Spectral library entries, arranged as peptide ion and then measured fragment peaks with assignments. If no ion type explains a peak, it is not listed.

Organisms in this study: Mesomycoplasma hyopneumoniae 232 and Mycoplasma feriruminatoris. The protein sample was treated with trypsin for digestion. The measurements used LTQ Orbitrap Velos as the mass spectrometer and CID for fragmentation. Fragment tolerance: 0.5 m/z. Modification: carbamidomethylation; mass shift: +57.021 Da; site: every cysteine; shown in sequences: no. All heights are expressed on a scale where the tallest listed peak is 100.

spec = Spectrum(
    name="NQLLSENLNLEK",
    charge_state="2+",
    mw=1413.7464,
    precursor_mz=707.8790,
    peak_list={226.03: (10, "b2-NH3"), 243.12: (19, "b2"), 276.06: (3, "y2"), 338.16: (3, "b3-H2O"), 339.14: (6, "b3-NH3"), 356.16: (45, "b3"), 357.21: (5, "b3 isotope"), 389.28: (6, "y3"), 441.24: (3, "a4"), 469.23: (15, "b4"), 503.26: (16, "y4"), 504.35: (5, "y4 isotope"), 538.23: (4, "b5-H2O"), 556.35: (4, "b5"), 616.38: (7, "y5"), 617.51: (4, "y5 isotope"), 730.52: (17, "y6"), 731.47: (4, "y6 isotope"), 799.51: (3, "b7"), 859.45: (22, "y7"), 860.50: (7, "y7 isotope"), 895.54: (6, "b8-NH3"), 912.47: (8, "b8"), 913.53: (3, "b8 isotope"), 929.47: (6, "y8-NH3"), 930.56: (3, "y8-NH3 isotope"), 946.48: (100, "y8"), 947.48: (33, "y8 isotope"), 1041.56: (5, "y9-H2O"), 1059.59: (58, "y9"), 1060.60: (17, "y9 isotope"), 1122.64: (3, "b10-NH3"), 1139.60: (5, "b10"), 1154.70: (3, "y10-H2O"), 1172.64: (39, "y10"), 1173.64: (19, "y10 isotope"), 1268.57: (4, "b11"), 1269.72: (4, "b11 isotope")}
)
Probability: 99%

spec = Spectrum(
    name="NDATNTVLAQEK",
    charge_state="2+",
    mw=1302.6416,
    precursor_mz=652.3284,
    peak_list={230.06: (17, "b2"), 258.13: (6, "y2-H2O"), 276.24: (7, "y2"), 283.22: (5, "b3-H2O"), 284.05: (6, "b3-NH3"), 301.12: (27, "b3"), 384.16: (7, "b4-H2O"), 385.17: (8, "b4-NH3"), 386.19: (11, "y3-H2O"), 387.18: (11, "y3-NH3"), 402.15: (20, "b4"), 404.18: (21, "y3"), 475.28: (75, "y4"), 476.27: (11, "y4 isotope"), 516.28: (4, "b5"), 528.96: (31, "y10-H2O^2"), 570.30: (5, "y5-H2O"), 588.34: (100, "y5"), 589.38: (16, "y5 isotope"), 599.30: (9, "b6-H2O"), 600.25: (14, "b6-NH3"), 617.19: (38, "b6"), 618.13: (12, "b6 isotope"), 687.43: (37, "y6"), 688.39: (10, "y6 isotope"), 716.35: (8, "b7"), 788.53: (36, "y7"), 789.55: (12, "y7 isotope"), 812.48: (19, "b8-NH3"), 813.41: (4, "b8-NH3 isotope"), 829.46: (10, "b8"), 882.44: (9, "b9-H2O"), 883.45: (14, "b9-NH3"), 884.51: (16, "y8-H2O"), 885.58: (12, "y8-H2O isotope"), 900.40: (7, "b9"), 901.53: (4, "b9 isotope"), 902.50: (47, "y8"), 903.58: (19, "y8 isotope"), 985.55: (10, "y9-H2O"), 1003.55: (53, "y9"), 1004.55: (20, "y9 isotope"), 1028.65: (6, "b10"), 1074.67: (32, "y10"), 1075.68: (11, "y10 isotope"), 1140.55: (4, "b11-NH3"), 1157.61: (10, "b11"), 1158.58: (8, "b11 isotope")}
)
Probability: 99%